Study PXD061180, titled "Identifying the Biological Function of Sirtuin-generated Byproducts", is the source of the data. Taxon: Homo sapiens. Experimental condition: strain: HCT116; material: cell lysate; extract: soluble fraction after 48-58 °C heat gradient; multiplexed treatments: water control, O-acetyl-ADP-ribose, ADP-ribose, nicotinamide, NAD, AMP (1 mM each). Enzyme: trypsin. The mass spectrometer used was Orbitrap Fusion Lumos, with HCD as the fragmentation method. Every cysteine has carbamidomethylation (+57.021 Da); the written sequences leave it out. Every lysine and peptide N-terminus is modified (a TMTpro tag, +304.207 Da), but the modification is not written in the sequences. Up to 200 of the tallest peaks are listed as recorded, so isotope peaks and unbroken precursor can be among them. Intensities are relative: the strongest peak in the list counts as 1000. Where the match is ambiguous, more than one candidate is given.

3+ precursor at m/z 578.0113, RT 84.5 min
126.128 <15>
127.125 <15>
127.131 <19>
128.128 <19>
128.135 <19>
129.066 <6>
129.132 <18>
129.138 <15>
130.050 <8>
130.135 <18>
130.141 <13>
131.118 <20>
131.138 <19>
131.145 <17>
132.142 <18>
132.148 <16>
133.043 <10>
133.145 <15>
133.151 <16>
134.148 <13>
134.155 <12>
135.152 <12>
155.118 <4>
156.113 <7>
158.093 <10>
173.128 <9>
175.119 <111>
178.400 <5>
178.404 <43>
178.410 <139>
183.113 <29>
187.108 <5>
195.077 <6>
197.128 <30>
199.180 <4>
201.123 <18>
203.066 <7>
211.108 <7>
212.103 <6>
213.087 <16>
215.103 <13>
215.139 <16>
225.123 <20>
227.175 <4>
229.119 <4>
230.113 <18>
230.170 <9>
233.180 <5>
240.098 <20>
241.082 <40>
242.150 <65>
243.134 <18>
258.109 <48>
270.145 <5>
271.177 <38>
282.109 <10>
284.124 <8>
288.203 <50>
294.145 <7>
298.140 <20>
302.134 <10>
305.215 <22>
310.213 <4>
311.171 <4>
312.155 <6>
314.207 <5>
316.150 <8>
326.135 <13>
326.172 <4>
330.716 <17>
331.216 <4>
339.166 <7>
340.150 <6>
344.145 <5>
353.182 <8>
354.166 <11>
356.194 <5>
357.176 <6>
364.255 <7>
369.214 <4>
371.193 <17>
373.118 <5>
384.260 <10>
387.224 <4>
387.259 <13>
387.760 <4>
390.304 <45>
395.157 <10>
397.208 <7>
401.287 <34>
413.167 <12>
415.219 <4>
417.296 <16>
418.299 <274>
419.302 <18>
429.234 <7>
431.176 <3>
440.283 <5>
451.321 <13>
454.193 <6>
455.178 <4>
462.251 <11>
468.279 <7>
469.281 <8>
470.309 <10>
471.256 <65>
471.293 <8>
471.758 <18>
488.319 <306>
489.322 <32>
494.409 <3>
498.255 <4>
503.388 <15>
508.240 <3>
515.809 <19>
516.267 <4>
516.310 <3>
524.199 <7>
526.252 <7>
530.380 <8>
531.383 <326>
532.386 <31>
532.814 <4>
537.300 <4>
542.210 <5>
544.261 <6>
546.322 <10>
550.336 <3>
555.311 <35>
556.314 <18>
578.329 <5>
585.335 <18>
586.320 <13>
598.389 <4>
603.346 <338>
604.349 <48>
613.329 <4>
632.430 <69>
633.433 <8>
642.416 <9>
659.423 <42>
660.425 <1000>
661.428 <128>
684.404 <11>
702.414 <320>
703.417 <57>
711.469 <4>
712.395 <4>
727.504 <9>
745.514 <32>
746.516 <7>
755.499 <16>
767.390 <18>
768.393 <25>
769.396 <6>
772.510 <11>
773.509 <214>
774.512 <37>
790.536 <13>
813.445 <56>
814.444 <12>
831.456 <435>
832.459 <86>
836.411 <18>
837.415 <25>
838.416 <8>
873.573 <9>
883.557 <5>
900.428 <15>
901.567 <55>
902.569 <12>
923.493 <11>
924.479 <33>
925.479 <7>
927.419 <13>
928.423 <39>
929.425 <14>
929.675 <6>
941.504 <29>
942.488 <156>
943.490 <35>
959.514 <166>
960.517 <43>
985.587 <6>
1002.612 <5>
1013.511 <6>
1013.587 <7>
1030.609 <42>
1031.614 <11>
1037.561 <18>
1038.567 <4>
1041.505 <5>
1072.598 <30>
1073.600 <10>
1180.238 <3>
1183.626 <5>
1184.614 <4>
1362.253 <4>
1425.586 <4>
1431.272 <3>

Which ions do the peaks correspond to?
y1 (175.12) | y2 (288.20) | y3 (401.29) | y4 (488.32) | y5 (603.35) | y6 (702.41) | y7 (831.46) | y8 (959.51) | y9 (1072.60) | b1 (418.30) | b2 (531.38) | b3 (660.43) | b4 (773.51) | b5 (901.57) | b6 (1030.61) | y1-NH3 (158.09) | y2-NH3 (271.18) | y3-NH3 (384.26) | y4-H2O (470.31) | y4-NH3 (471.29) | y5-H2O (585.34) | y5-NH3 (586.32) | y6-H2O (684.40) | y7-H2O (813.45) | y8-H2O (941.50) | y8-NH3 (942.49) | y8-H2O²⁺ (471.26) | y10-H2O (1183.63) | y10-NH3 (1184.61) | b3-H2O (642.42) | b4-H2O (755.50) | b5-H2O (883.56) | b6-NH3 (1013.59) | a1 (390.30) | a2 (503.39) | a3 (632.43) | a4 (745.51) | a5 (873.57) | a6 (1002.61) | internal SL-CO (173.13) | internal SL-H2O (183.11) | internal VD-CO (187.11) | internal LL-CO (199.18) | internal SL (201.12) | internal DS (203.07) | internal EV-H2O (211.11) | internal VD (215.10) | internal LE-CO (215.14) | internal LE-H2O (225.12) | internal LL (227.18) | internal EV (229.12) | internal QE-CO (230.11) | internal QE-H2O (240.10) | internal LQ (242.15) | internal LE (243.13) | internal QE (258.11) | internal VDS-H2O (284.12) | internal DSL-H2O (298.14) | internal VDS (302.13) | internal SLL (314.21) | internal DSL (316.15) | internal EVD-H2O (326.14) | internal QEV-H2O (339.17) | internal EVD (344.15) | internal ELQ-H2O (353.18) | internal QEV (357.18) | internal ELQ (371.19) | internal VDSL (415.22) | internal DSLL (429.23) | internal EVDS (431.18) | whole tag (305.22) | reporter (126.13) | reporter (127.13) | reporter (127.13) | reporter (128.13) | reporter (128.14) | reporter (129.13) | reporter (129.14) | reporter (130.14) | reporter (130.14) | reporter (131.14) | reporter (131.15) | reporter (132.14) | reporter (132.15) | reporter (133.15) | reporter (133.15) | reporter (134.15) | reporter (134.16) | reporter (135.15) | b1 M+1 (419.30) | y8-H2O²⁺ M+1 (471.76) | y4 M+1 (489.32) | b2 M+1 (532.39) | y5 M+1 (604.35) | a3 M+1 (633.43) | b3 M+1 (661.43) | y6 M+1 (703.42) | a4 M+1 (746.52) | b4 M+1 (774.51) | y7-H2O M+1 (814.44) | y7 M+1 (832.46) | b5 M+1 (902.57) | y8-NH3 M+1 (943.49) | y8 M+1 (960.52) | b6 M+1 (1031.61) | y9 M+1 (1073.60)

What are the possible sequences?
LLELQEVDSLLR (prob. 99%)